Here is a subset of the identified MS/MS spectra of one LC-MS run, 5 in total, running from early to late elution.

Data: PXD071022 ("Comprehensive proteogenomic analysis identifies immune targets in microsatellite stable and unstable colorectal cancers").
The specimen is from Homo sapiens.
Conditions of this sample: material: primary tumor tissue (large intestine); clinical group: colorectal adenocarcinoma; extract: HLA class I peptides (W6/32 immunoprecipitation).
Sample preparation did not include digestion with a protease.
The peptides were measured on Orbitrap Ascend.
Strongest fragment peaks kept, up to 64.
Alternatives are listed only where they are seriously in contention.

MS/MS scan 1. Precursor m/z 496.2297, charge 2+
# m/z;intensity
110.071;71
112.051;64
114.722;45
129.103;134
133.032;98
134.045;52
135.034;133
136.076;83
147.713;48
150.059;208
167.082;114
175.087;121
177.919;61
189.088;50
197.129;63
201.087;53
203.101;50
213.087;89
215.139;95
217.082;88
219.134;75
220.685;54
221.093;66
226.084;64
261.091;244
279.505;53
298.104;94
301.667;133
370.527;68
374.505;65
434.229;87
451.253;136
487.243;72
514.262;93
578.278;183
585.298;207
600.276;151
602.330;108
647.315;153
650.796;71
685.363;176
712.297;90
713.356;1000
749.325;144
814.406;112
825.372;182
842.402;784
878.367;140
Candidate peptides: {"IERDAQEM": "99%"}
Formula: C39H66N12O16S; Calculated mass: 990.4440 Da; Precursor mass error: +0.8 ppm; Bond coverage: 6 of 7
Peak labels:
713.356	b6
842.402	b7
261.091	y2-H2O
150.059	y1
585.298	b5
825.372	b7-NH3
685.363	a6
749.325	y6
878.367	y7
814.406	a7
215.139	a2
514.262	b4

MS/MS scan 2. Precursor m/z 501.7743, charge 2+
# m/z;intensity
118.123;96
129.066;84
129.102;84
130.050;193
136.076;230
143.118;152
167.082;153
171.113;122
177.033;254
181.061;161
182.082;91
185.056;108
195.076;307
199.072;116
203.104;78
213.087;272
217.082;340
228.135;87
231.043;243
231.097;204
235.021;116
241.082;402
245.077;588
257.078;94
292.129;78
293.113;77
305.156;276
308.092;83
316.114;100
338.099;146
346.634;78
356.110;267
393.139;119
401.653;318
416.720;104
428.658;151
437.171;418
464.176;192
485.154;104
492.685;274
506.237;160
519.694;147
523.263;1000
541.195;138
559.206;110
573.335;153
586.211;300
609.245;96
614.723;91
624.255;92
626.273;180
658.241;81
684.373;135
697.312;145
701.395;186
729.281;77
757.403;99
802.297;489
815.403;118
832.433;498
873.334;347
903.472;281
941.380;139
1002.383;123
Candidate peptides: {"VAMQKAQQV": "90%"}
Formula: C42H75N13O13S; Calculated mass: 1001.5328 Da; Precursor mass error: +1.2 ppm; Bond coverage: 5 of 8
Peak labels:
832.433	y7
903.472	y8
701.395	y6
573.335	y5
143.118	a2
684.373	y6-NH3
171.113	b2
815.403	y7-NH3
416.720	y7++
757.403	b7
228.135	y2-H2O

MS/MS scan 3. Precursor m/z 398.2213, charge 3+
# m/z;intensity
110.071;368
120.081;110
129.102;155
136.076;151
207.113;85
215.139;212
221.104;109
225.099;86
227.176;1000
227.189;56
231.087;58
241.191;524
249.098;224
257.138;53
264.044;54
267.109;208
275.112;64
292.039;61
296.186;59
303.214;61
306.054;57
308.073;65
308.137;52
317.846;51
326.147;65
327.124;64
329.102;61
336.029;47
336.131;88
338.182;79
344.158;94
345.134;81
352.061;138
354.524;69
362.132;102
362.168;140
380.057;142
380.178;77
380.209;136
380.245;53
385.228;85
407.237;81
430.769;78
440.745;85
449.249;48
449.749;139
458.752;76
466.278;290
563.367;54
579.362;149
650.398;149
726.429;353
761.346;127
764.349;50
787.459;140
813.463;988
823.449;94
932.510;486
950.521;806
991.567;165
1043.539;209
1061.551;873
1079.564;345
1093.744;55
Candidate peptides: {"LEHSFIKRY": "99%"}
Formula: C56H85N15O14; Calculated mass: 1191.6400 Da; Precursor mass error: +1.7 ppm; Bond coverage: 7 of 8
Peak labels:
813.463	y6
1061.551	y8-H2O
950.521	y7
932.510	y7-H2O
110.071	imm H
726.429	y5
1079.564	y8
466.278	y3
249.098	int EH-H2O
215.139	a2
267.109	int EH
136.076	imm Y
579.362	y4
120.081	imm F
225.099	int HS
407.237	y6++
338.182	y2
449.249	y3-NH3

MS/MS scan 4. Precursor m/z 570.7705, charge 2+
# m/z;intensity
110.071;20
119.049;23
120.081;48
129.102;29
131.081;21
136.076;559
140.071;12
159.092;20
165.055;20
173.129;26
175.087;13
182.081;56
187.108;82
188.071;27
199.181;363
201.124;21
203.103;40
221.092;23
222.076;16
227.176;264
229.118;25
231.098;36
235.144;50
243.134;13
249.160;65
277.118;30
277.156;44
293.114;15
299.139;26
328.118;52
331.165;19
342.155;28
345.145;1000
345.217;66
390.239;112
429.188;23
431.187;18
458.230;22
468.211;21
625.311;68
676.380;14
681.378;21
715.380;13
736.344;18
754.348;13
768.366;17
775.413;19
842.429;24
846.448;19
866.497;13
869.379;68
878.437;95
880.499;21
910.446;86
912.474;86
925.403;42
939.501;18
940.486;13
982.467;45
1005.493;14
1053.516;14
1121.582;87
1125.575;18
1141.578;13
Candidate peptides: {"SALDEPVSHW": "90%"}
Formula: C51H73N13O17; Calculated mass: 1139.5247 Da; Precursor mass error: +1.5 ppm; Bond coverage: 7 of 9
Peak labels:
625.311	y5
869.379	y7
982.467	y8
342.155	y2
429.188	y3
131.081	a2
159.092	imm W
110.071	imm H
736.344	y6-H2O
1053.516	y9
754.348	y6

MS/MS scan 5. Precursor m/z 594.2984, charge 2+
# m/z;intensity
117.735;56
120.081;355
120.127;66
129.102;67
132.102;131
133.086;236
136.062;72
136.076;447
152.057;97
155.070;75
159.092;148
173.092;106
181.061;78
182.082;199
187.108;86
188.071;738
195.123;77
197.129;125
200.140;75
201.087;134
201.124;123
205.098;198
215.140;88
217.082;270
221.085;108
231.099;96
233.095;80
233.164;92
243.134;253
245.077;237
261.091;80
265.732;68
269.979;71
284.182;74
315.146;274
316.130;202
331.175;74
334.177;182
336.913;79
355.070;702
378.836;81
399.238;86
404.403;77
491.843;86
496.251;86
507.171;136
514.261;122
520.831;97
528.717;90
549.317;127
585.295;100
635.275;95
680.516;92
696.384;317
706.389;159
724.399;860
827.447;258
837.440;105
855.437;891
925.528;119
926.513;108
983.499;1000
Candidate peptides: {"EIRDPLMQW": "99%"}
Formula: C53H82N14O15S; Calculated mass: 1186.5805 Da; Precursor mass error: +1.5 ppm; Bond coverage: 6 of 8
Peak labels:
983.499	b8
855.437	b7
724.399	b6
315.146	y2-H2O
827.447	a7
243.134	b2
316.130	y2-NH3
205.098	y1
706.389	b6-H2O
159.092	imm W
514.261	b4
585.295	prec-H2O++
215.140	a2
399.238	b3
496.251	b4-H2O